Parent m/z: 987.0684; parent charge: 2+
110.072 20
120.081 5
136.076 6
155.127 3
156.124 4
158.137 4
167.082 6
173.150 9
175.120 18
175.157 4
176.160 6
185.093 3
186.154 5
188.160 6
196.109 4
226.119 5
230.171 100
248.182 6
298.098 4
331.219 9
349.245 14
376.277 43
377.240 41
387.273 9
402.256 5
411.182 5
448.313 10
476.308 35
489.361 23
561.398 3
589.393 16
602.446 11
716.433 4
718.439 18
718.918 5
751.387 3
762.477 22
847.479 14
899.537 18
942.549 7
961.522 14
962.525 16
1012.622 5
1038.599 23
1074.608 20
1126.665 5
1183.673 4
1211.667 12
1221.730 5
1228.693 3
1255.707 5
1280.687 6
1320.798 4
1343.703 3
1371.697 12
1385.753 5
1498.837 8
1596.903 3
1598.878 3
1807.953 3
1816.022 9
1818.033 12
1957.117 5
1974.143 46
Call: (+229.16)-FVIEENLHC(+57.02)IIK(+229.16) - confident, 99%
Chemical formula: C85[13C]8H151N19[15N]2O23S | Monoisotopic mass: 1972.1221 Da | Mass error: +0.0 ppm | Intensity explained: 66% | Bonds covered: 11 of 11 | Protein match: Nuclear cap-binding protein subunit 1 (NCBP1, Q09161) | Location: 312-323 | Organism: Homo sapiens | Order not fixed by the main ion series: none
Annotation: intact tag (230.171); y1 (376.277); b1 (377.240); b2 (476.308); y2 (489.361); y4 (762.477); b7 (1074.608); immonium H (110.072); b4 (718.439); y5 (899.537); b6 13C (962.525); b3 (589.393); b5 (847.479); a1 (349.245); b6 (961.522); b9 (1371.697); b8 (1211.667); y3 (602.446); a2 (448.313); int. LHC(+57.02) (411.182); immonium F (120.081); y8 (1255.707); y7 (1126.665); y6 (1012.622); int. HC(+57.02) (298.098); a8 (1183.673); a9 (1343.703); a3 (561.398); y11 (1596.903)

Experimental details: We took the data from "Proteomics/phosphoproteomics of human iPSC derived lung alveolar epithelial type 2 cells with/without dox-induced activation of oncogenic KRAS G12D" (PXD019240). The sample was prepared from Homo sapiens. The sample: strain: iPSC line with NKX2-1 GFP and SFTPC tdTomato reporters; material: iPSC-derived alveolar epithelial type 2 cells; genotype: doxycycline-inducible KRAS G12D in AAVS1; extract: whole proteome; tmt mix: doxycycline vs vehicle. The digest was prepared with trypsin. The peptides were measured on Q Exactive HF-X. The software merged each recognised isotope cluster into one peak at charge 1.